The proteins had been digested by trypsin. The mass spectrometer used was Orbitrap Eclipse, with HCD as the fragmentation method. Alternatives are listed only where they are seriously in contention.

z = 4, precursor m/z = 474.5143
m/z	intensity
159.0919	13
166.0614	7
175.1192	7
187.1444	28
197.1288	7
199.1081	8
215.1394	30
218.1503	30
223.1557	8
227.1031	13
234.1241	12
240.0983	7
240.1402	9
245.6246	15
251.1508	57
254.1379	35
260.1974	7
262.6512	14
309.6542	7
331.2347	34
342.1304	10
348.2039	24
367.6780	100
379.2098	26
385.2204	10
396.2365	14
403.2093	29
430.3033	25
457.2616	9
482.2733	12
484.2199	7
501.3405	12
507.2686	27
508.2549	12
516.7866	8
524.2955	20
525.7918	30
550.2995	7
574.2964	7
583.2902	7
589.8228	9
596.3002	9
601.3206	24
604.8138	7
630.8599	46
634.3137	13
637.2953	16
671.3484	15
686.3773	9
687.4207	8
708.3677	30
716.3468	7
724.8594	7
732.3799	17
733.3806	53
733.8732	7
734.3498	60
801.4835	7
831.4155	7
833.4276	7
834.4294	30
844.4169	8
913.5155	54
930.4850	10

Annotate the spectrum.
218.1503 y2+ | 331.2347 y3+ | 430.3033 y4+ | 501.3405 y5+ | 687.4207 y6+ | 913.5155 y8+ | 457.2616 y8++ | 525.7918 y9++ | 630.8599 y11++ | 251.1508 b2+ | 379.2098 b3+ | 507.2686 b4+ | 254.1379 b4++ | 732.3799 b6+ | 604.8138 b10++ | 516.7866 y9-H2O++ | 686.3773 y12-NH3++ | 245.6246 b4-NH3++ | 309.6542 b5-NH3++ | 596.3002 b10-NH3++ | 724.8594 b12-NH3++ | 223.1557 a2+ | 199.1081 internal-PE-CO | 227.1031 internal-PE | 348.2039 internal-PLH | 484.2199 internal-PEWA | 574.2964 internal-PLHPE | 583.2902 internal-PEWAV | 159.0919 immonium W

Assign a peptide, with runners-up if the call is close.
LHQQQPLHPEWAVLAK
Chance of being right: 0.99